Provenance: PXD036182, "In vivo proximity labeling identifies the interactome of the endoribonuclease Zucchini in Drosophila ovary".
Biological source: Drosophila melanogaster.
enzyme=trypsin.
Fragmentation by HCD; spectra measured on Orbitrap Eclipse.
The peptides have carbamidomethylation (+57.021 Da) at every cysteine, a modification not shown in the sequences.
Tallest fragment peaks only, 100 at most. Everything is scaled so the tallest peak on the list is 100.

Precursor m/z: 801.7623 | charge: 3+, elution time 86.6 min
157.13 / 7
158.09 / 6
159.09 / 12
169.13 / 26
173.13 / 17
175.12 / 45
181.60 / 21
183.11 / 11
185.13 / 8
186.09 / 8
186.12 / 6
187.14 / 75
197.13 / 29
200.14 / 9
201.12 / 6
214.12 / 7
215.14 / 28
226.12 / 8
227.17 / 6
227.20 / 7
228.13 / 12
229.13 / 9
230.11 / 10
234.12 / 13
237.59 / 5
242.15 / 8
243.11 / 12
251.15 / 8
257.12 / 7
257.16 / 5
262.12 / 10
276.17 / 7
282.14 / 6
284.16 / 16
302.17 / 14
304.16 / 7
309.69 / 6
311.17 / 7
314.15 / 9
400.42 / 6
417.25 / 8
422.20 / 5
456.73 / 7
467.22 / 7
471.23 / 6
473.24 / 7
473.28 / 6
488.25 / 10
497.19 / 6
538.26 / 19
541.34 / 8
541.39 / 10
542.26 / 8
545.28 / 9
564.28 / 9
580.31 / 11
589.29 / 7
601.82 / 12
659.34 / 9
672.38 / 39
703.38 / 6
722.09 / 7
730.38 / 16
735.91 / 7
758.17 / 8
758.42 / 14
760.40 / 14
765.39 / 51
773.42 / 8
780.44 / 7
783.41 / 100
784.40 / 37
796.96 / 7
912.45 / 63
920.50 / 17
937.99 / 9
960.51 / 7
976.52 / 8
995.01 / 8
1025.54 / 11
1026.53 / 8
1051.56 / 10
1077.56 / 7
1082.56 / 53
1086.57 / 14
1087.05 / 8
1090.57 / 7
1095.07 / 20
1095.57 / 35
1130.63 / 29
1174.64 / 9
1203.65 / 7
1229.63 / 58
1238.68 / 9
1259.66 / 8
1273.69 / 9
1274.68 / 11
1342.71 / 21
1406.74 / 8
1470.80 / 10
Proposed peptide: TLSINFEQKIFGIFGQYLER
Conf.: very high, 99%
Modified residues: none
Formula: C113H171N27O31
Matched intensity: 49%
Cleavages seen: 15 of 19
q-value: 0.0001
From protein: Exportin-2 (Cse1, Q9XZU1)
Observed mass: 2402.265 Da
What each peak is: [(158.09, "y1-NH3"), (173.13, "LS-CO internal"), (175.12, "y1"), (183.11, "LS-H2O internal"), (186.09, "GQ internal"), (187.14, "a2"), (197.13, "b2-H2O"), (200.14, "IN-CO internal"), (201.12, "LS internal"), (215.14, "b2"), (228.13, "IN internal"), (234.12, "NF-CO internal"), (257.16, "QK internal"), (262.12, "NF internal"), (282.14, "y4-NH3^2"), (284.16, "b3-H2O"), (302.17, "b3"), (304.16, "y2"), (417.25, "y3"), (456.73, "y7^2"), (580.31, "y4"), (659.34, "b6-NH3"), (735.91, "y12^2"), (765.39, "y6"), (912.45, "y7"), (937.99, "y15^2"), (995.01, "y16^2"), (1025.54, "y8"), (1051.56, "y17^2"), (1082.56, "y9"), (1095.07, "y18^2"), (1095.57, "y18^2 M+1"), (1174.64, "b10"), (1229.63, "y10"), (1342.71, "y11"), (1470.80, "y12")]